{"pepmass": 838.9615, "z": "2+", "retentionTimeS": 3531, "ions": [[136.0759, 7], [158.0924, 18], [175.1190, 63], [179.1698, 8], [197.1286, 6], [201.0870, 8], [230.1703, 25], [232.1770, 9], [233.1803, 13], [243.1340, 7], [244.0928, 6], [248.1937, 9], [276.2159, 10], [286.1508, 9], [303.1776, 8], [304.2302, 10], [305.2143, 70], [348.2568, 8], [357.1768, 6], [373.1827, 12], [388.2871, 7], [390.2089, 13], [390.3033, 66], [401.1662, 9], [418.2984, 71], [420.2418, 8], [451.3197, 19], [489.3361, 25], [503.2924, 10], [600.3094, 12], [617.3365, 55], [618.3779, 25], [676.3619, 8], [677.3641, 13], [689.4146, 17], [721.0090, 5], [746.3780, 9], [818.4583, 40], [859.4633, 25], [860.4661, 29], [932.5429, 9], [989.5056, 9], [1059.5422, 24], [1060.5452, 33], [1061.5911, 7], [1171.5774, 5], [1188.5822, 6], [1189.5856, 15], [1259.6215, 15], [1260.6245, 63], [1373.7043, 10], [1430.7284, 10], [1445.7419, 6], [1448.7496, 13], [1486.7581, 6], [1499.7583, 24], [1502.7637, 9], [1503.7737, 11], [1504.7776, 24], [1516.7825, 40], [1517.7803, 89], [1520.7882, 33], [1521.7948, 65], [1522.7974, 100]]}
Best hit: (tmtpro)-IAEAEIENLSGAR (prob. 99%)
PTMs: a TMTpro tag on the N-terminus
Chemical formula: C65[13C]7H122N18[15N]2O25
Theoretical neutral mass: 1675.9066 Da
Mass error: +1.1 ppm
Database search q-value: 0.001
Measured neutral mass: 1675.908 Da
Stretches of unproven order: G11-A12
Labelled peaks: y1+ (175.12) | y3+ (303.18) | y4+ (390.21) | y5+ (503.29) | y6+ (617.34) | y7+ (746.38) | y8+ (859.46) | y10+ (1059.54) | y11+ (1188.58) | y12+ (1259.62) | b1+ (418.30) | b2+ (489.34) | b3+ (618.38) | b4+ (689.41) | b5+ (818.46) | y1-NH3+ (158.09) | y3-NH3+ (286.15) | y4-NH3+ (373.18) | y6-NH3+ (600.31) | a1+ (390.30) | internal IEN (357.18) | internal AEAE (401.17) | tag ion (305.21)

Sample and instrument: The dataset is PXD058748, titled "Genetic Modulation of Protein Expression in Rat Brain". Species sampled: Rattus norvegicus. Recorded for this sample: material: whole brain. Proteins were proteolysed with trypsin. MS instrument: Orbitrap Fusion | fragmentation: HCD.